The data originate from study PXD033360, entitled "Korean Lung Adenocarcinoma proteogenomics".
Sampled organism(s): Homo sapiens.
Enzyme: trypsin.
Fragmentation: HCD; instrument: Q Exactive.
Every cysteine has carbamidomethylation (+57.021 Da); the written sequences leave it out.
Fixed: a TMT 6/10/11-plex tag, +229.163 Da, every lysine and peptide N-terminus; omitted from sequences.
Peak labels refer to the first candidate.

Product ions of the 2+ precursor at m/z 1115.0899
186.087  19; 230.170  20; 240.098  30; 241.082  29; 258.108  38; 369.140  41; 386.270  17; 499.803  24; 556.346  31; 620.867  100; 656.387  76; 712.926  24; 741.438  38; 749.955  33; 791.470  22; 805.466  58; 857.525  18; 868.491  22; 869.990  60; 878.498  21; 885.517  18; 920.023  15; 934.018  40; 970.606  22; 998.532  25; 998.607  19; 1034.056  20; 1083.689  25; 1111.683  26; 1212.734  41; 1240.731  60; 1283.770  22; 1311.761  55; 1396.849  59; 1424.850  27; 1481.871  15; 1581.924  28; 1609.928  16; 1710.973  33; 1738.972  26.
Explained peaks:
386.270,b1
885.517,b6
998.607,b7
1111.683,b8
1240.731,b9
620.867,b9^2
1311.761,b10
656.387,b10^2
1424.850,b11
712.926,b11^2
1481.871,b12
741.438,b12^2
1609.928,b13
805.466,b13^2
1738.972,b14
869.990,b14^2
934.018,b15^2
998.532,b16^2
1034.056,b17^2
868.491,b6-NH3
857.525,a6
970.606,a7
1083.689,a8
1212.734,a9
1283.770,a10
1396.849,a11
1581.924,a13
1710.973,a14
186.087,int. GQ
240.098,int. QE-H2O
258.108,int. QE
230.170,whole tag
Proposed sequence: RTPMGLLLEALGQEQEAGS (confidence 0.99)
Modified residues: only the fixed ones
Bonds covered: 13 of 18
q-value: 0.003
Protein match: PRA1 family protein 2 (PRAF2, O60831)
Organism: Homo sapiens
Residues whose order the peaks leave open: T2-L6, G18-S19